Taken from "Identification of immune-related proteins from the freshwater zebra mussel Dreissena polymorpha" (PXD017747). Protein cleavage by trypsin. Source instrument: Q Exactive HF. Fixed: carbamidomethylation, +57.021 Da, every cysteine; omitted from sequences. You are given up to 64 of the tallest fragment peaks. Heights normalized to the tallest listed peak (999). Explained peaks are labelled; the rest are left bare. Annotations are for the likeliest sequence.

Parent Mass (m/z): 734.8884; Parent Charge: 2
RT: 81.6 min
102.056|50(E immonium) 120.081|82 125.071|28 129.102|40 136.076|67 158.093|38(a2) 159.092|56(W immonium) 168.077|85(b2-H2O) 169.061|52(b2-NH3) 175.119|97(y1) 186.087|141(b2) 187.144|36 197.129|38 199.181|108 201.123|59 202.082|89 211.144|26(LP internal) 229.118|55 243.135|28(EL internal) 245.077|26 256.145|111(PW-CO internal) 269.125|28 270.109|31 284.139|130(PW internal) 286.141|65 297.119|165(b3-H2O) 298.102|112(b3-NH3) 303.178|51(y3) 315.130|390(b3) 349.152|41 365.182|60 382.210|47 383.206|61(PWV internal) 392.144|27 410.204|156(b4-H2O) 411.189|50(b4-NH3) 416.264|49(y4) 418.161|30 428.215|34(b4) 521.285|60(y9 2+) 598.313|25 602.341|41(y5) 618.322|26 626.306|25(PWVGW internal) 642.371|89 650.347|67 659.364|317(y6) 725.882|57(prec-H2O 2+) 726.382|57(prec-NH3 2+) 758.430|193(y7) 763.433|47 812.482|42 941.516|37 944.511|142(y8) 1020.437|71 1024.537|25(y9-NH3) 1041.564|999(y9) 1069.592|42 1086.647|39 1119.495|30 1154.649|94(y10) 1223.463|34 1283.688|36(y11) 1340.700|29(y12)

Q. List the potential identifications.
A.
1) QGELPWVGWIGAR	99%

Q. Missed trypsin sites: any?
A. No.

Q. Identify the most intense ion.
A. That peak, m/z 1041.564, is y9: the last 9 residues (PWVGWIGAR), charge 1+.

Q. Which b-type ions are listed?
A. b2, b3 and b4.